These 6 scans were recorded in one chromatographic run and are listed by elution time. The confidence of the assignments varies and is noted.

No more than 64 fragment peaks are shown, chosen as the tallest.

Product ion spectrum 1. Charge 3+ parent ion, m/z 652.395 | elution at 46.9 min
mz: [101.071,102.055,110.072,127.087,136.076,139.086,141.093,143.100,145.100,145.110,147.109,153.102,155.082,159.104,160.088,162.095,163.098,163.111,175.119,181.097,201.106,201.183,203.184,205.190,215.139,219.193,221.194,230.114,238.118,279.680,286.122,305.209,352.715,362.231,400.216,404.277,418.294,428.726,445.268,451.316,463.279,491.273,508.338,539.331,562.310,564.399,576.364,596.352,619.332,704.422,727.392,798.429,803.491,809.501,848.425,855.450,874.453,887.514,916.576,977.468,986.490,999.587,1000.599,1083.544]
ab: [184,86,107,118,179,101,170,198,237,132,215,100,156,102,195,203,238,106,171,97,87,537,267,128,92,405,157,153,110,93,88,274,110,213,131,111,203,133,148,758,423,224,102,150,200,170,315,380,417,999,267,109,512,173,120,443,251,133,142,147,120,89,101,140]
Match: [iTRAQ8plex]-GTIQVITQGTSLK[iTRAQ8plex] with an M+1 precursor (confidence 95%)
Bond coverage: 9 of 12; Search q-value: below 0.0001; Taxon: Homo sapiens; Observed mass: 1954.163 Da (M+1 peak); Order not fixed by the main ion series: T7-Q8, G9-S11
Fragment assignments: y1 at 451.32; y2 at 564.40; y5 at 809.50; b1 at 362.23; b2 at 463.28; b3 at 576.36; b4 at 704.42; b5 at 803.49; b6 at 916.58; b2-H2O at 445.27; b7-NH3 at 1000.60; ITQG internal at 400.22; imm(Q) at 101.07; whole tag at 305.21

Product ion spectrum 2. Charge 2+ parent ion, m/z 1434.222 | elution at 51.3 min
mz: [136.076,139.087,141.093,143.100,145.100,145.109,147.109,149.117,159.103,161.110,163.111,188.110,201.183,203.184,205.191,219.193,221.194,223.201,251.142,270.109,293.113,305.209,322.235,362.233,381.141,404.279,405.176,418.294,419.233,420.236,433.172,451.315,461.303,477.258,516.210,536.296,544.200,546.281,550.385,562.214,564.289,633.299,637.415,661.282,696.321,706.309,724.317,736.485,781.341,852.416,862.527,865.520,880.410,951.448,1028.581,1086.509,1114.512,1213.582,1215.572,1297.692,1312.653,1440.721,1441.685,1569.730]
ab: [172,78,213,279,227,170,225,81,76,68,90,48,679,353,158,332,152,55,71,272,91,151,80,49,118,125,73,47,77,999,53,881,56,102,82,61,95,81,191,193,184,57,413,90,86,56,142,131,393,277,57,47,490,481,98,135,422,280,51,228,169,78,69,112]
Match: [iTRAQ8plex]-DGSC[Carbamidomethyl]GVAYVVQEPGDYEVSVK[iTRAQ8plex] with an M+1 precursor (confidence 98%)
Bond coverage: 18 of 20; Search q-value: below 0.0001; Taxon: Homo sapiens; Observed mass: 2866.429 Da (M+1 peak); Order not fixed by the main ion series: P13-D15
Fragment assignments: y1 at 451.32; y2 at 550.39; y3 at 637.42; y4 at 736.49; y5 at 865.52; y6 at 1028.58; y9 at 1297.69; b1 at 420.24; b2 at 477.26; b3 at 564.29; b4 at 724.32; b5 at 781.34; b6 at 880.41; b7 at 951.45; b8 at 1114.51; b9 at 1213.58; b10 at 1312.65; b11 at 1440.72; b12 at 1569.73; y20-NH3²⁺ at 1215.57; b3-H2O at 546.28; b4-H2O at 706.31; a3 at 536.30; a4 at 696.32; a6 at 852.42; a8 at 1086.51; PGD internal at 270.11; YE internal at 293.11; PGDY internal at 433.17; PGDYE internal at 562.21; PGDYEV internal at 661.28; imm(Y) at 136.08; whole tag at 305.21

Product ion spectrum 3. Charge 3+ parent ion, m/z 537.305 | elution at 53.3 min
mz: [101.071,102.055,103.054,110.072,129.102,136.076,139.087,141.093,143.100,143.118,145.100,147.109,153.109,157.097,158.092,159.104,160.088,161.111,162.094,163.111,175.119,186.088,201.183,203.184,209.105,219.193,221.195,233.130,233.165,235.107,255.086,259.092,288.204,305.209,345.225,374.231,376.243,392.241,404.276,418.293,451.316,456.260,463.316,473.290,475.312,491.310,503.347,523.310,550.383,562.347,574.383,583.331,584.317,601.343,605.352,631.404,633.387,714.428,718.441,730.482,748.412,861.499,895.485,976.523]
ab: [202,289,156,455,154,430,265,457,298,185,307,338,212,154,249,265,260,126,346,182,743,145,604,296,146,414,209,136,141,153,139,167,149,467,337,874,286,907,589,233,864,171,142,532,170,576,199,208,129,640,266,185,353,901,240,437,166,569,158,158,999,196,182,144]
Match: [iTRAQ8plex]-SVAADFIQQGIR with an M+1 precursor (confidence 99%)
Bond coverage: 11 of 11; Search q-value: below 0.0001; Taxon: Homo sapiens; Observed mass: 1608.893 Da (M+1 peak); Order not fixed by the main ion series: none
Fragment assignments: y1 at 175.12; y2 at 288.20; y3 at 345.23; y4 at 473.29; y5 at 601.34; y6 at 714.43; y7 at 861.50; y8 at 976.52; b1 at 392.24; b2 at 491.31; b3 at 562.35; b4 at 633.39; b5 at 748.41; b6 at 895.49; y1-NH3 at 158.09; y4-NH3 at 456.26; y5-NH3 at 584.32; a2 at 463.32; imm(Q) at 101.07

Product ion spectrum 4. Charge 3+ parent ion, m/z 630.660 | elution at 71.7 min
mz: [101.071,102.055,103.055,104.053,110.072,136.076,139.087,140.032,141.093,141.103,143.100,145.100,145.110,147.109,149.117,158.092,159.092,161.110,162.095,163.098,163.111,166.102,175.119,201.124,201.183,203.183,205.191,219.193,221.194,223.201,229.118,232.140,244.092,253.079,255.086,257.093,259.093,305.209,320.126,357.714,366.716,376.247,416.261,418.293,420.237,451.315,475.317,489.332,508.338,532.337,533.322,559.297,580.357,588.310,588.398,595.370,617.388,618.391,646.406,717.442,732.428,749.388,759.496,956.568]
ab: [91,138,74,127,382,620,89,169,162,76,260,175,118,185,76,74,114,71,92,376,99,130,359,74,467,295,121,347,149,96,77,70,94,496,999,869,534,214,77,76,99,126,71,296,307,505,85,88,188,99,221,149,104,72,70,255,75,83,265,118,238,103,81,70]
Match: [iTRAQ8plex]-DLLLYDC[Carbamidomethyl]MPWTR with an M+3 precursor (confidence 45%); another sequence or form (confidence 55%)
Observed mass: 1888.958 Da (M+3 peak)
Fragment assignments: y1 at 175.12; y4 at 559.30; b1 at 420.24; b2 at 533.32; b3 at 646.41; b4 at 759.50; y1-NH3 at 158.09; imm(M) at 104.05; imm(Y) at 136.08; imm(W) at 159.09; whole tag at 305.21

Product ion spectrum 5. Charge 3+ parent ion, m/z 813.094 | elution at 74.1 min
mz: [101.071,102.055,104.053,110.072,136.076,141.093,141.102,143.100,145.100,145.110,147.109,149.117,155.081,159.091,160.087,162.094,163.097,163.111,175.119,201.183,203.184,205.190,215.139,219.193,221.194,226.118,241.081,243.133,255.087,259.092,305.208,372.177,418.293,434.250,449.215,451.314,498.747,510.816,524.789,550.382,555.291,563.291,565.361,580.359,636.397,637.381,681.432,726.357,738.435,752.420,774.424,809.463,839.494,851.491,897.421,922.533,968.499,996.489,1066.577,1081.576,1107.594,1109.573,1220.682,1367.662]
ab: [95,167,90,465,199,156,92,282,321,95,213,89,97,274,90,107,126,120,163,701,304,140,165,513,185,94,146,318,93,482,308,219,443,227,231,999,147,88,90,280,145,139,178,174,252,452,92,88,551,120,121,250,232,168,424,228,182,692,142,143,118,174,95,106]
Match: [iTRAQ8plex]-EEYNGVIEEFLATGEK[iTRAQ8plex] with an M+1 precursor (confidence 99%)
Bond coverage: 12 of 15; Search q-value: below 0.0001; Taxon: Homo sapiens; Observed mass: 2436.260 Da (M+1 peak); Order not fixed by the main ion series: N4-G5, F10-L11
Fragment assignments: y1 at 451.31; y2 at 580.36; y3 at 637.38; y4 at 738.44; y5 at 809.46; b1 at 434.25; b2 at 563.29; b3 at 726.36; b5 at 897.42; b6 at 996.49; b7 at 1109.57; b9 at 1367.66; a6 at 968.50; a7 at 1081.58; IEE internal at 372.18; imm(E) at 102.06; imm(Y) at 136.08

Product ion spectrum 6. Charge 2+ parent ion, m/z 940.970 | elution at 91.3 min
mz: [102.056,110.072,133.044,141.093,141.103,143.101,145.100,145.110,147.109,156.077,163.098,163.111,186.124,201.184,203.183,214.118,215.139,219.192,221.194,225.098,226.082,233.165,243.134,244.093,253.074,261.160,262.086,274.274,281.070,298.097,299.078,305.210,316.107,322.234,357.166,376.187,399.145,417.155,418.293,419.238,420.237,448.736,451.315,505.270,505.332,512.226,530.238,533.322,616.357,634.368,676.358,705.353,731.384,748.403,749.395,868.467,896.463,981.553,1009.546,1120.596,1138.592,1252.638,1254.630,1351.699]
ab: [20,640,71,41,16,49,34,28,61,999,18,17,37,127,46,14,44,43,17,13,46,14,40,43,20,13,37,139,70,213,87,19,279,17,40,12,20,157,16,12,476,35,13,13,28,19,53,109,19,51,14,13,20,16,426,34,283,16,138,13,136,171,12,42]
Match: [iTRAQ8plex]-DLTDFLENVLTC[Carbamidomethyl]H (confidence 99%)
Bond coverage: 12 of 12; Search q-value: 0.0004; Taxon: Homo sapiens; Observed mass: 1879.925 Da; Cleavage: one end was not made by the enzyme; Order not fixed by the main ion series: none
Fragment assignments: y1 at 156.08; y2 at 316.11; y3 at 417.16; y4 at 530.24; b1 at 420.24; b2 at 533.32; b3 at 634.37; b4 at 749.40; b5 at 896.46; b6 at 1009.55; b7 at 1138.59; b8 at 1252.64; b9 at 1351.70; y2-H2O at 298.10; y3-H2O at 399.15; y4-H2O at 512.23; b3-H2O at 616.36; b4-H2O at 731.38; a2 at 505.33; a5 at 868.47; a6 at 981.55; NV-CO internal at 186.12; NV internal at 214.12; LT internal at 215.14; EN-H2O internal at 226.08; FL-CO internal at 233.17; LE internal at 243.13; EN internal at 244.09; FL internal at 261.16; TC[Carbamidomethyl] internal at 262.09; DFL internal at 376.19; imm(E) at 102.06; imm(H) at 110.07; imm(C(cam)) at 133.04; whole tag at 305.21

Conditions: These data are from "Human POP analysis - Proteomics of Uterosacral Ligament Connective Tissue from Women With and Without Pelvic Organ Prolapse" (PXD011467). Taxon: Homo sapiens. The study looks for proteins that differ in uterosacral ligament connective tissue between women with pelvic organ prolapse and control women. Tissue from four prolapse patients and four controls was labelled with iTRAQ, and the labelled samples were pooled and analysed together; candidates were checked by western blot. Experimental condition: material: uterosacral ligament connective tissue. Enzyme: trypsin. Instrument used: Q Exactive.